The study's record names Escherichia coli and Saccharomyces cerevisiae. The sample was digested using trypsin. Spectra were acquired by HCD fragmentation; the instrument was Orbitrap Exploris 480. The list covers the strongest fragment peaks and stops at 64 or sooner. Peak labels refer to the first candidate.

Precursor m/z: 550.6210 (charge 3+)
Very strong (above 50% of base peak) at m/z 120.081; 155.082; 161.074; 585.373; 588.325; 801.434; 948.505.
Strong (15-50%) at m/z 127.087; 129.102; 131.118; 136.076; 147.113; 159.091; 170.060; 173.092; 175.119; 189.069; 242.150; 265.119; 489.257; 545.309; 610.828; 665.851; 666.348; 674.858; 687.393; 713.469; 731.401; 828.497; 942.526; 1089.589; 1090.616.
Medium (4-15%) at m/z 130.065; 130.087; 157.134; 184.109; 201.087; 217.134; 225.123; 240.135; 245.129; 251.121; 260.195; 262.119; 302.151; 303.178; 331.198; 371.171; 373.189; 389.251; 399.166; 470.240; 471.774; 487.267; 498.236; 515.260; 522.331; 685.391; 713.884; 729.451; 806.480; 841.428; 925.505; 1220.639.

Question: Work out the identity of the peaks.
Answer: 120.08 [imm F], 161.07 [a2], 175.12 [y1], 189.07 [b2], 242.15 [int LQ], 262.12 [int FN], 302.15 [b3], 373.19 [int MLQ], 389.25 [y3], 471.77 [y8(2+)], 545.31 [y9(2+)], 585.37 [y5], 610.83 [y10(2+)], 665.85 [y11-18(2+)], 666.35 [y11-17(2+)], 674.86 [y11(2+)], 713.47 [y6], 731.40 [y12(2+)], 828.50 [y7], 925.51 [y8-17], 1220.64 [y10]

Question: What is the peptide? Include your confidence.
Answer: GMLQMFNDKPVTLR, probability 0.99

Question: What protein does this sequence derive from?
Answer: Phosphoenolpyruvate-dependent phosphotransferase system (ptsP, P37177, Escherichia coli), residues 485 to 498.